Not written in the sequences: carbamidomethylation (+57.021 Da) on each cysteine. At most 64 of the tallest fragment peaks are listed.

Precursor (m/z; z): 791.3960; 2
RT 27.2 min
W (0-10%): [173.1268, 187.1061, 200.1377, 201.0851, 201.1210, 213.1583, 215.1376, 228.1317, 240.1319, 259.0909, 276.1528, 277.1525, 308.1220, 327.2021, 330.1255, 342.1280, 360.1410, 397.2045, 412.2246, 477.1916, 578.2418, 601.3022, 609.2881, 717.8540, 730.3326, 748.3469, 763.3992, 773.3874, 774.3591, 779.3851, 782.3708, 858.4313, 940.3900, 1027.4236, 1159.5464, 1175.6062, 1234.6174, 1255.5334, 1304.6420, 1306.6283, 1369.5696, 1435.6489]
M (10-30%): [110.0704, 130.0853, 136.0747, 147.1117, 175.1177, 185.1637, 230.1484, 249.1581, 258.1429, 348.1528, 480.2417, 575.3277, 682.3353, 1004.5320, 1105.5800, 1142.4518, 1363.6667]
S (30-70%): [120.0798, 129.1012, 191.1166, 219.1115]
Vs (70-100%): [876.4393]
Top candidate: FAEETKPGLEGFEK (0.99)
Formula: C72H108N16O24; Calculated monoisotopic mass: 1580.7722 Da; Explained intensity: 68%; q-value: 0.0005; Residues the ladder does not order: G8-L9
Assigned peaks: 120.08: F immonium | 129.10: y1-H2O | 130.09: y1-NH3 | 147.11: y1 | 191.12: a2 | 201.09: internal-AE | 219.11: b2 | 230.15: internal-TK | 258.14: y2-H2O | 259.09: internal-EE | 276.15: y2 | 327.20: internal-TKP | 330.13: internal-AEE | 348.15: b3 | 397.20: internal-PGLE | 477.19: b4 | 480.24: y4 | 578.24: b5 | 609.29: y5 | 682.34: y12²⁺ | 717.85: y13²⁺ | 779.39: y7 | 858.43: y8-H2O | 876.44: y8 | 1004.53: y9 | 1105.58: y10 | 1159.55: b11 | 1234.62: y11 | 1306.63: b12 | 1363.67: y12 | 1435.65: b13

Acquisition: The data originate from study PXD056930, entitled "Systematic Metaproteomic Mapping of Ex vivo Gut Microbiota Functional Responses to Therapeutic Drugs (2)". Recorded for this sample: organism: human gut metagenome; material: feces (ex vivo cultured gut microbiota). Cleaved with trypsin. The peptide ions were fragmented by HCD; the mass spectrometer was Orbitrap Exploris 480.